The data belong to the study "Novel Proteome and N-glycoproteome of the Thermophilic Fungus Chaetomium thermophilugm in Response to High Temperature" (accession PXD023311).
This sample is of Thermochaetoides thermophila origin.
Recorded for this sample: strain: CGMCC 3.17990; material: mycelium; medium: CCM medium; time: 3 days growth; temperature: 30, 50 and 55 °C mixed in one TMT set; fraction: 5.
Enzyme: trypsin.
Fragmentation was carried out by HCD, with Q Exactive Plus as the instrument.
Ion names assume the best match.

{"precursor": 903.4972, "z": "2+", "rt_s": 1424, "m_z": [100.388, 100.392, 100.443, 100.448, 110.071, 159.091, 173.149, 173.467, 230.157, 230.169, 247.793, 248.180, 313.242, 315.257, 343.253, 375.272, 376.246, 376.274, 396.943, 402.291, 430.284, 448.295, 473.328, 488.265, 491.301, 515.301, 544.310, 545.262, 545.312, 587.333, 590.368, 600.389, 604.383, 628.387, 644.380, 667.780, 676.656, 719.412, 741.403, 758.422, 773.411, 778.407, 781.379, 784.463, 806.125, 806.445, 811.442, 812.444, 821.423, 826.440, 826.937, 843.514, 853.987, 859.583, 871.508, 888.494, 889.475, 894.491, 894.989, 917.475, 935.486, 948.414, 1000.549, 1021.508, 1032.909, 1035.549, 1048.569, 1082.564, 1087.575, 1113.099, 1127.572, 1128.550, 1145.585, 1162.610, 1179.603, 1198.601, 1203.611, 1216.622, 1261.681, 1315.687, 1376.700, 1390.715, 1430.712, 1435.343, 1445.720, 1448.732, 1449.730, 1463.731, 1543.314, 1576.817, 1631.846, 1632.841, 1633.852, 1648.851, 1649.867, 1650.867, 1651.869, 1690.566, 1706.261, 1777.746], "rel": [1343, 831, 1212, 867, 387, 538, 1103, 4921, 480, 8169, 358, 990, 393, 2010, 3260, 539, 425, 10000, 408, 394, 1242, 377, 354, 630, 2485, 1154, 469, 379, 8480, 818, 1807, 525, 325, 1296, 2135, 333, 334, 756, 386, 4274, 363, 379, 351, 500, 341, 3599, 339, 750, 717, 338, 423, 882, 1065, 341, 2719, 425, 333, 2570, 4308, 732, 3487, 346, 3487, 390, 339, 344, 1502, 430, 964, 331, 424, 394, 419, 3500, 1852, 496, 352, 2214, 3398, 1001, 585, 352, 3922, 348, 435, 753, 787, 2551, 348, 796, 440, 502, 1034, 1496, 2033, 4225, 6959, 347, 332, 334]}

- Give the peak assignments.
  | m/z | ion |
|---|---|
| 376.274 | y1 +K[+229.1629] |
| 491.301 | y2 +D |
| 590.368 | y3 +V |
| 719.412 | y4 +E |
| 806.445 | y5 +S |
| 935.486 | y6 +E |
| 1048.569 | y7 +I |
| 1162.610 | y8 +N |
| 1261.681 | y9 +V |
| 1376.700 | y10 +D |
| 1463.731 | y11 +S |
| 343.253 | b1 +[+229.1629]-L |
| 430.284 | b2 +S |
| 545.312 | b3 +D |
| 644.380 | b4 +V |
| 758.422 | b5 +N |
| 871.508 | b6 +I |
| 1000.549 | b7 +E |
| 1087.575 | b8 +S |
| 1216.622 | b9 +E |
| 1315.687 | b10 +V |
| 1430.712 | b11 +D |
| 917.475 | y6-18 |
| 1145.585 | y8-17 |
| 1445.720 | y11-18 |
| 741.403 | b5-17 |
| 1198.601 | b9-18 |
| 315.257 | a1 |
| 402.291 | a2 |
| 843.514 | a6 |
| 894.491 | p-18^2 |
| 894.989 | p-17^2 |
| 230.169 | tag ion |

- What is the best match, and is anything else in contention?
  * [+229.1629]-LSDVNIESEVDK[+229.1629] (prob. 0.99)

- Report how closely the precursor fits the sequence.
  The calculated m/z equals 903.4985; accordingly, the error equals -1.4 ppm.

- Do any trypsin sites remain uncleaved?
  No missed cleavages.

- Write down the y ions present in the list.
  y1, y2, y3, y4, y5, y6, y7, y8, y9, y10 and y11.

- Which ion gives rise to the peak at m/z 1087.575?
  The identity of the m/z 1087.575 peak is b8: the first 8 residues (LSDVNIES), charge 1+.